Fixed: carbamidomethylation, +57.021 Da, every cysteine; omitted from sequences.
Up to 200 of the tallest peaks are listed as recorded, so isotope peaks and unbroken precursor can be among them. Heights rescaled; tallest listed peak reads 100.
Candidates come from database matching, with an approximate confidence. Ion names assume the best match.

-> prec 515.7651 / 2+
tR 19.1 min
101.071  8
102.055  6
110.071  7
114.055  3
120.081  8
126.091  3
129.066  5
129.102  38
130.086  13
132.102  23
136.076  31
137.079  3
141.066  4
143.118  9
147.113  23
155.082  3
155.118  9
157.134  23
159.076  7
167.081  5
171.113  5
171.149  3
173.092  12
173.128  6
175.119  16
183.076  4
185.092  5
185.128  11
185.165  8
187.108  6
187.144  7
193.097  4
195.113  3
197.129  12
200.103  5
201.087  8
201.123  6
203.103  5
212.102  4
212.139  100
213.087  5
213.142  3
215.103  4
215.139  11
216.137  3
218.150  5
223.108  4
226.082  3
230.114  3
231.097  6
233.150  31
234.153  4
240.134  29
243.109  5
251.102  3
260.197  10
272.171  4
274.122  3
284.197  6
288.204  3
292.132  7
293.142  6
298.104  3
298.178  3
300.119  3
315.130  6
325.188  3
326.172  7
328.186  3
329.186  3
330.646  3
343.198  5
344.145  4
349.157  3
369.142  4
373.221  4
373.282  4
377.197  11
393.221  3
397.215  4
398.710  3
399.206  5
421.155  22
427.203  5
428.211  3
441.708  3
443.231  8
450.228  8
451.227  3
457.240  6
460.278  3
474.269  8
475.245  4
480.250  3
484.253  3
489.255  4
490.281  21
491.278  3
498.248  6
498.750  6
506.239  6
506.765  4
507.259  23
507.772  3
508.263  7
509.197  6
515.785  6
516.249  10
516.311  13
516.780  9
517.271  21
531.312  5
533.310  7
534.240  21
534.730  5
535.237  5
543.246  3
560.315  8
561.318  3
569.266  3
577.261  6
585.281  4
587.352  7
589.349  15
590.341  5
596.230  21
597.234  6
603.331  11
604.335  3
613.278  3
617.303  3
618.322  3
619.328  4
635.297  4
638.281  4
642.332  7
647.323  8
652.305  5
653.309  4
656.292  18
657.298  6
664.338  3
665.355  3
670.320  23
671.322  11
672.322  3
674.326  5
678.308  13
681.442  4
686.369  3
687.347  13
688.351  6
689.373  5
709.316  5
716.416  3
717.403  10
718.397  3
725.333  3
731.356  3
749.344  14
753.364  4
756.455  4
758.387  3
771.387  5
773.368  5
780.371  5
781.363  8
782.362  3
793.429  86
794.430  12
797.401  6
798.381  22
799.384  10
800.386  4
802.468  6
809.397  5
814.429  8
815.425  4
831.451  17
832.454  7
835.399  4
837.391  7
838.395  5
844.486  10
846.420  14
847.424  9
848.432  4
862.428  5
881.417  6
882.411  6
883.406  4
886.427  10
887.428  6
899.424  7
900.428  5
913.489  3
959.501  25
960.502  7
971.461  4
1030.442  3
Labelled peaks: 132.102 y1 | 233.150 y2 | 216.137 b2 | 450.228 b4 | 507.259 b5 | 670.320 b6 | 798.381 b7 | 899.424 b8 | 215.139 y2-H2O | 343.198 y3-H2O | 635.297 y6-NH3 | 652.305 b6-H2O | 780.371 b7-H2O | 781.363 b7-NH3 | 881.417 b8-H2O | 882.411 b8-NH3 | 441.708 b8-NH3++ | 506.765 precursor-H2O++ | 101.071 immonium Q | 136.076 immonium Y | 137.079 immonium Y isotope | 234.153 y2 isotope | 451.227 b4 isotope | 508.263 b5 isotope | 653.309 b6-H2O isotope | 671.322 b6 isotope | 672.322 b6 2nd isotope | 782.362 b7-NH3 isotope | 799.384 b7 isotope | 800.386 b7 2nd isotope | 900.428 b8 isotope
Leading candidate: KSYAGYQTL [0.99]
Chemical formula: C47H71N11O15; Theoretical neutral mass: 1029.5131 Da; Error: +2.5 ppm; Bonds covered: 6 of 8; Protein: Isoform LAMP-2B of Lysosome-associated membrane glycoprotein 2 (LAMP2, P13473-2); Residues: 402-410; Neutral mass: 1029.516 Da; Residues the ladder does not order: K1-S2, Y3-A4

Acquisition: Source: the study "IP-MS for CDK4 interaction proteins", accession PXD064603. Species sampled: Homo sapiens. Sample details: strain: HEK-293T; material: cells; genotype: Flag empty vector; treatment: anti-Flag immunoprecipitation; time: 48 h after transfection; extract: Flag M2-agarose pull-down, SDS-PAGE. Enzyme used for proteolysis: trypsin. Acquired on Orbitrap Fusion Lumos with HCD.